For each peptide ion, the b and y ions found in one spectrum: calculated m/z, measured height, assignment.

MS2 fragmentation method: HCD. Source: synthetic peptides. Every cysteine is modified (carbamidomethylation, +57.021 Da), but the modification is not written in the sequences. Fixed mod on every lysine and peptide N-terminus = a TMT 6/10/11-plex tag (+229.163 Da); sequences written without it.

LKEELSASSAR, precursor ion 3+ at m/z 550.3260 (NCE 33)
<peaks>
175.119(92) (y1+)
343.254(19) (b1+)
350.760(19) (b2++)
415.281(61) (b3++)
420.220(14) (y4+)
479.802(100) (b4++)
536.344(60) (b5++)
578.289(44) (y6+)
579.860(51) (b6++)
615.379(52) (b7++)
653.862(65) (y10++)
658.895(65) (b8++)
691.373(36) (y7+)
702.411(73) (b9++)
737.930(62) (b10++)
820.416(22) (y8+)
949.458(16) (y9+)
</peaks>

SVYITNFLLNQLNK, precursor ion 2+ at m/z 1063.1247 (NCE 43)
<peaks>
317.202(98) (b1+)
376.276(40) (y1+)
416.271(96) (b2+)
490.319(33) (y2+)
579.334(100) (b3+)
603.403(17) (y3+)
692.418(32) (b4+)
731.461(9) (y4+)
793.466(17) (b5+)
845.504(11) (y5+)
907.509(22) (b6+)
958.588(5) (y6+)
1054.577(13) (b7+)
1071.672(2) (y7+)
1167.661(6) (b8+)
1218.741(1) (y8+)
1280.745(1) (b9+)
</peaks>

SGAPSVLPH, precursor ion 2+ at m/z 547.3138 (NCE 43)
<peaks>
156.077(100) (y1+)
253.130(74) (y2+)
317.202(8) (b1+)
374.224(15) (b2+)
445.261(64) (b3+)
542.314(6) (b4+)
629.346(76) (b5+)
728.414(41) (b6+)
841.498(8) (b7+)
</peaks>

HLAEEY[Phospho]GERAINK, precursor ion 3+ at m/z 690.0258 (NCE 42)
<peaks>
184.118(3) (b1++)
276.179(4) (b3++)
340.700(8) (b4++)
367.229(100) (b1+)
376.276(40) (y1+)
405.221(10) (b5++)
415.774(19) (y5++)
480.313(48) (b2+)
490.319(56) (y2+)
508.806(5) (y7++)
526.736(6) (b6++)
551.350(29) (b3+)
555.247(5) (b7++)
603.403(29) (y3+)
619.768(2) (b8++)
630.321(13) (y8++)
674.440(36) (y4+)
680.393(22) (b4+)
694.842(8) (y9++)
697.819(10) (b9++)
789.879(3) (b11++)
794.882(20) (y11++)
809.435(18) (b5+)
846.901(3) (b12++)
851.424(25) (y12++)
1052.465(4) (b6+)
1238.529(5) (b8+)
</peaks>

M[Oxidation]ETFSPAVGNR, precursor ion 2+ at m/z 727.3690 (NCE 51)
<peaks>
175.119(100) (y1+)
289.162(10) (y2+)
307.174(1) (y6++)
346.183(24) (y3+)
377.206(6) (b1+)
445.252(16) (y4+)
506.248(8) (b2+)
516.289(10) (y5+)
607.296(8) (b3+)
613.342(52) (y6+)
700.374(11) (y7+)
754.364(5) (b4+)
841.396(3) (b5+)
847.442(43) (y8+)
948.490(11) (y9+)
1077.532(5) (y10+)
</peaks>

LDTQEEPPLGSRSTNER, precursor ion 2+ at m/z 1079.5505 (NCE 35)
<peaks>
175.119(37) (y1+)
304.162(4) (y2+)
343.254(19) (b1+)
418.204(3) (y3+)
458.281(51) (b2+)
519.252(6) (y4+)
559.329(10) (b3+)
606.284(13) (y5+)
607.318(40) (y11++)
671.839(4) (y12++)
687.387(22) (b4+)
762.385(3) (y6+)
800.390(3) (y14++)
816.430(41) (b5+)
850.914(76) (y15++)
906.439(4) (y8+)
908.427(6) (y16++)
945.473(100) (b6+)
992.495(13) (b16++)
1042.525(7) (b7+)
1213.628(41) (y11+)
1252.662(6) (b9+)
1309.684(4) (b10+)
1342.671(4) (y12+)
1700.820(4) (y15+)
</peaks>

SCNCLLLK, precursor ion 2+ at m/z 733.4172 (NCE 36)
<peaks>
317.202(26) (b1+)
376.276(100) (y1+)
477.233(19) (b2+)
489.360(59) (y2+)
591.276(24) (b3+)
602.444(44) (y3+)
715.528(28) (y4+)
751.306(53) (b4+)
864.391(62) (b5+)
875.559(20) (y5+)
977.475(97) (b6+)
989.602(19) (y6+)
1090.559(60) (b7+)
1149.632(24) (y7+)
</peaks>

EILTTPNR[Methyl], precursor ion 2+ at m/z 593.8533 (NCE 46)
<peaks>
189.135(79) (y1+)
303.178(2) (y2+)
359.213(100) (b1+)
400.230(13) (y3+)
472.297(53) (b2+)
501.278(4) (y4+)
585.381(26) (b3+)
602.326(5) (y5+)
686.429(13) (b4+)
715.410(4) (y6+)
787.476(4) (b5+)
828.494(5) (y7+)
</peaks>

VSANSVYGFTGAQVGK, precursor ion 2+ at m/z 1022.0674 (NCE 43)
<peaks>
329.239(83) (b1+)
376.276(35) (y1+)
416.271(72) (b2+)
433.297(100) (y2+)
487.308(37) (b3+)
532.366(48) (y3+)
601.351(79) (b4+)
688.383(98) (b5+)
731.461(10) (y5+)
787.451(49) (b6+)
788.483(29) (y6+)
889.530(16) (y7+)
950.514(22) (b7+)
1007.536(26) (b8+)
1036.599(6) (y8+)
1093.620(13) (y9+)
1154.604(7) (b9+)
1255.652(3) (b10+)
1256.684(10) (y10+)
1312.673(6) (b11+)
1383.711(2) (b12+)
</peaks>

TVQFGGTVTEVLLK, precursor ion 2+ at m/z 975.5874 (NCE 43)
<peaks>
331.218(93) (b1+)
376.276(89) (y1+)
430.286(100) (b2+)
489.360(39) (y2+)
558.345(73) (b3+)
602.444(28) (y3+)
701.512(15) (y4+)
705.413(20) (b4+)
762.435(13) (b5+)
819.456(15) (b6+)
830.555(5) (y5+)
920.504(22) (b7+)
931.603(9) (y6+)
1019.572(10) (b8+)
1030.671(2) (y7+)
1120.620(8) (b9+)
1131.719(1) (y8+)
1245.762(5) (y10+)
1249.663(15) (b10+)
1348.731(6) (b11+)
1392.830(3) (y11+)
1461.815(2) (b12+)
</peaks>

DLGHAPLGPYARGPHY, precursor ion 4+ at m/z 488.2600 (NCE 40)
<peaks>
182.081(6) (y1+)
319.140(6) (y2+)
326.684(58) (b4++)
345.197(24) (b1+)
362.203(16) (b5++)
409.880(2) (y11+++)
410.729(3) (b6++)
416.193(2) (y3+)
458.281(16) (b2+)
467.271(1) (b7++)
473.214(3) (y4+)
480.738(8) (y8++)
495.782(3) (b8++)
509.249(15) (y9++)
515.303(100) (b3+)
565.791(4) (y10++)
614.317(3) (y11++)
629.315(2) (y5+)
652.362(10) (b4+)
700.353(5) (y6+)
723.399(5) (b5+)
863.416(4) (y7+)
960.469(5) (y8+)
1017.490(14) (y9+)
1130.574(5) (y10+)
</peaks>

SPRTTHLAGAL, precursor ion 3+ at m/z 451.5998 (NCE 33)
<peaks>
132.102(22) (y1+)
203.139(9) (y2+)
260.160(1) (y3+)
317.202(2) (b1+)
386.729(2) (b5++)
455.259(100) (b6++)
511.801(23) (b7++)
547.319(22) (b8++)
575.830(77) (b9++)
611.349(34) (b10++)
909.510(1) (b6+)
</peaks>

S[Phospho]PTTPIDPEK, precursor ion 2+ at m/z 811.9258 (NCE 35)
<peaks>
376.276(22) (y1+)
397.169(26) (b1+)
505.318(2) (y2+)
602.371(100) (y3+)
717.398(7) (y4+)
830.482(2) (y5+)
927.535(16) (y6+)
1021.480(5) (b7+)
1028.583(2) (y7+)
1226.683(8) (y9+)
</peaks>

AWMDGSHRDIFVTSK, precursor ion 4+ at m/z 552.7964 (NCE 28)
<peaks>
232.158(7) (y2++)
282.681(16) (y3++)
301.207(1) (b1+)
332.216(2) (y4++)
376.276(30) (y1+)
429.203(17) (b9+++)
463.308(73) (y2+)
466.898(32) (b10+++)
487.287(3) (b2+)
492.610(2) (y11+++)
515.921(51) (b11+++)
548.943(24) (b12+++)
564.355(100) (y3+)
582.626(13) (b13+++)
585.787(1) (b8++)
597.856(1) (y8++)
611.637(1) (b14+++)
618.327(2) (b3+)
643.301(15) (b9++)
663.424(11) (y4+)
666.385(2) (y9++)
699.843(33) (b10++)
733.354(9) (b4+)
738.412(3) (y11++)
773.377(89) (b11++)
795.925(3) (y12++)
810.492(1) (y5+)
822.911(29) (b12++)
873.435(2) (b13++)
</peaks>